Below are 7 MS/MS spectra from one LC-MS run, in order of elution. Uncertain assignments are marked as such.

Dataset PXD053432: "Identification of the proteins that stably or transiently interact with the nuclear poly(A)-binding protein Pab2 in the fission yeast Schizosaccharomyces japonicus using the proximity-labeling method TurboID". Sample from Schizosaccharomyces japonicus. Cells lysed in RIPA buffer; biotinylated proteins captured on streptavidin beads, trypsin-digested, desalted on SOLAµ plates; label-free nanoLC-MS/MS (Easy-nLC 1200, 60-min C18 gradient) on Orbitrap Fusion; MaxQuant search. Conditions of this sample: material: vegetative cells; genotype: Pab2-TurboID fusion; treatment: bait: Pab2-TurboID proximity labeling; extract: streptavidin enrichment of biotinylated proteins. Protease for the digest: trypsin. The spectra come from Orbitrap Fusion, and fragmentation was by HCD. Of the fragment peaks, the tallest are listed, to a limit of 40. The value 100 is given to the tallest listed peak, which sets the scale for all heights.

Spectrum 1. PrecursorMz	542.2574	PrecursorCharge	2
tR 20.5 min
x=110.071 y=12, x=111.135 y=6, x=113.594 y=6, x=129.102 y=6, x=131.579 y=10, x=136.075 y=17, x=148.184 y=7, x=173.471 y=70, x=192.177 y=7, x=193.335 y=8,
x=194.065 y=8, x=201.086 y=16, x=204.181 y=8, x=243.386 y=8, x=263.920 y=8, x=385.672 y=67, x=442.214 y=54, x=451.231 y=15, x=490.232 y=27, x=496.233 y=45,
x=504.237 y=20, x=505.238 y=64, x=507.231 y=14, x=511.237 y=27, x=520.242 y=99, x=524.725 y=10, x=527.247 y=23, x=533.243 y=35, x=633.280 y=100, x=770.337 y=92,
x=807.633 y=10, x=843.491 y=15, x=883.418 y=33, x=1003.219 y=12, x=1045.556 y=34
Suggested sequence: AEIHEEAER (prob. 99%)
Calculated mass: 1082.4993 Da; Mass error: +0.9 ppm; Share of listed intensity explained: 45%
Assigned peaks: {"H immonium": 110.071, "b2+": 201.086, "y6++": 385.672, "y7++": 442.214, "b4+": 451.231, "y4+": 504.237, "precursor-H2O++": 533.243, "y5+": 633.280, "y6+": 770.337, "y7+": 883.418}

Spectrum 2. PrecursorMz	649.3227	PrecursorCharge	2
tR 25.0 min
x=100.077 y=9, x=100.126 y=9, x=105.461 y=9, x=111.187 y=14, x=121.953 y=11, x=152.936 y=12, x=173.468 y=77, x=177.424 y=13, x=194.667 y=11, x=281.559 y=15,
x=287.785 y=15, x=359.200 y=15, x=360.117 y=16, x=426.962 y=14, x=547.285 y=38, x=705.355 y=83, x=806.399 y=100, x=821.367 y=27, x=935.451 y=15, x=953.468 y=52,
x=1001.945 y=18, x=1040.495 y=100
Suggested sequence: ASVSFTGTPTSSR (prob. 90%)
Calculated mass: 1296.6310 Da; Mass error: -0.1 ppm; Share of listed intensity explained: 58%
Assigned peaks: {"y5+": 547.285, "y7+": 705.355, "y8+": 806.399, "y9-H2O+": 935.451, "y9+": 953.468, "y10+": 1040.495}

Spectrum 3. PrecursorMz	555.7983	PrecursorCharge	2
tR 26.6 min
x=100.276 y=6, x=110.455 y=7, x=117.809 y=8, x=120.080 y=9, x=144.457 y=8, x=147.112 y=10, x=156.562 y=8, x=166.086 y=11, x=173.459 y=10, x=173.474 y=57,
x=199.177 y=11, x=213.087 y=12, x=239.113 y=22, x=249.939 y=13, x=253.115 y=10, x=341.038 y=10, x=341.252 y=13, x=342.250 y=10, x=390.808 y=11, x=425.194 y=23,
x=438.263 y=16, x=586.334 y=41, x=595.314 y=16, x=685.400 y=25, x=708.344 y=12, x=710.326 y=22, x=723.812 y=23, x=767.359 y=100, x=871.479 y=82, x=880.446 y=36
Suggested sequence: THWVPSNIR at M+1 (prob. 98%)
Calculated mass: 1108.5778 Da; Share of listed intensity explained: 32%
Assigned peaks: {"b2+": 239.113, "b3+": 425.194, "y5+": 586.334, "y6+": 685.400, "b6+": 708.344, "y7+": 871.479}

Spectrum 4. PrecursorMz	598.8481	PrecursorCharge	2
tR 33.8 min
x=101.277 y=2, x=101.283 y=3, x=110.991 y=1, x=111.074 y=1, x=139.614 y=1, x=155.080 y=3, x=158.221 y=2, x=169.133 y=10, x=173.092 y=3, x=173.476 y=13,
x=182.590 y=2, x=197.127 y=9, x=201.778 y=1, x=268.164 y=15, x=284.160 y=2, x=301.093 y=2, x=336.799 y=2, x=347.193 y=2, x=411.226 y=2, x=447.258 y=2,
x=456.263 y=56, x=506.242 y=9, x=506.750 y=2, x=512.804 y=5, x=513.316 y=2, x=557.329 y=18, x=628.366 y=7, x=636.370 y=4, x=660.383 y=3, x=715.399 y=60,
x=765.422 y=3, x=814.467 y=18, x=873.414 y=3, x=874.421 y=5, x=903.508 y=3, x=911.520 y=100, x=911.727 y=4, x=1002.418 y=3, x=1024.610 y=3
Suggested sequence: ATIPVSAPLAEK (prob. 99%)
Calculated mass: 1195.6812 Da; Mass error: +0.3 ppm; Share of listed intensity explained: 82%
Assigned peaks: {"b2-H2O+": 155.080, "internal-PV-CO": 169.133, "b2+": 173.092, "internal-PV": 197.127, "b3-H2O+": 268.164, "internal-PVS": 284.160, "y3+": 347.193, "internal-PLAE": 411.226, "y9-H2O++": 447.258, "y9++": 456.263, "y10++": 512.804, "y5+": 557.329, "y6+": 628.366, "y7+": 715.399, "y8+": 814.467, "y9+": 911.520, "y10+": 1024.610}

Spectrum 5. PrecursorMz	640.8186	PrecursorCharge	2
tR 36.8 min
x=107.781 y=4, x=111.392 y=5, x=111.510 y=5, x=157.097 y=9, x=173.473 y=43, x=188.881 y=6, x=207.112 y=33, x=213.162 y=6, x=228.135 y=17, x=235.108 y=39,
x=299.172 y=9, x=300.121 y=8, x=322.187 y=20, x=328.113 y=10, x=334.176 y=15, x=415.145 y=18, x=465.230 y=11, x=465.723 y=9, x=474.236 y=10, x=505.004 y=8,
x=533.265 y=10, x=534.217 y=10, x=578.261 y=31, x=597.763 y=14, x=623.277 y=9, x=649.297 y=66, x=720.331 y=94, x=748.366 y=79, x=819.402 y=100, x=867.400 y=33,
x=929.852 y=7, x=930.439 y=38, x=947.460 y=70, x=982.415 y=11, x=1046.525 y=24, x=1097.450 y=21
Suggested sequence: SFVQAVAC[Carbamidomethyl]AEAK (prob. 99%)
Calculated mass: 1279.6231 Da; Mass error: -0.3 ppm; Share of listed intensity explained: 61%
Assigned peaks: {"a2+": 207.112, "internal-VQ": 228.135, "b2+": 235.108, "internal-VQA": 299.172, "b3+": 334.176, "y9-H2O++": 465.230, "y9-NH3++": 465.723, "y9++": 474.236, "y5+": 578.261, "y6+": 649.297, "y7+": 748.366, "y8+": 819.402, "y9-NH3+": 930.439, "y9+": 947.460, "y10+": 1046.525}

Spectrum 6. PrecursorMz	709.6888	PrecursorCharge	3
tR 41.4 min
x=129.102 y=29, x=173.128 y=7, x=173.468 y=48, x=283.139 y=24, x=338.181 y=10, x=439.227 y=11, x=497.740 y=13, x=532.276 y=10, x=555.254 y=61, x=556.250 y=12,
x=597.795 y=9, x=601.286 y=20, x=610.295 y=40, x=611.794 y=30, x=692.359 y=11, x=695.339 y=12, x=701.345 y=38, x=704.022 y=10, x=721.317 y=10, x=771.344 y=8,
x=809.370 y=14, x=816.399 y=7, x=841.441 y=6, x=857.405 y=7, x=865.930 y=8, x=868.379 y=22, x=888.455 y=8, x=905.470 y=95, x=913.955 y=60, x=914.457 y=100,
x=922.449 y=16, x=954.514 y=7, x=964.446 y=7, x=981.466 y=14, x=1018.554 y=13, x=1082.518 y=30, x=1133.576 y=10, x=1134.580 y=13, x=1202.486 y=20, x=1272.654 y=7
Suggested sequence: N[Deamidated]GKPVSSWHDIPLYANAEK (prob. 70%)
Assigned peaks: {"y1-H2O+": 129.102, "b3-H2O+": 283.139, "b9++": 497.740, "y5+": 532.276, "b10++": 555.254, "b11++": 611.794, "y6+": 695.339, "b8+": 857.405, "y8-NH3+": 888.455, "y8+": 905.470, "y16++": 913.955, "y16++ isotope": 914.457, "y9+": 1018.554, "y10+": 1133.576, "y10+ isotope": 1134.580}

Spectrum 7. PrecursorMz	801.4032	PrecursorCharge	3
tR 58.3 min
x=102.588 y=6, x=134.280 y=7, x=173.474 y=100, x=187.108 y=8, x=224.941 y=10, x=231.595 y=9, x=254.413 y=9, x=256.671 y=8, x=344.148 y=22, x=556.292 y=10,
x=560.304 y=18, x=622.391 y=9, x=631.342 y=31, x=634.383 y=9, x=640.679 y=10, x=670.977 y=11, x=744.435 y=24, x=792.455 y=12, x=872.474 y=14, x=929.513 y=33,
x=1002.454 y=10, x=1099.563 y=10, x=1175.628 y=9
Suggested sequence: DVEVLM[Oxidation]ANLGDGELGQLAGEINK at M+1 (prob. 90%)
Calculated mass: 2400.1843 Da; Share of listed intensity explained: 41%
Assigned peaks: {"a2+": 187.108, "b3+": 344.148, "b5+": 556.292, "y5+": 560.304, "y6+": 631.342, "y7+": 744.435, "y8+": 872.474, "y9+": 929.513}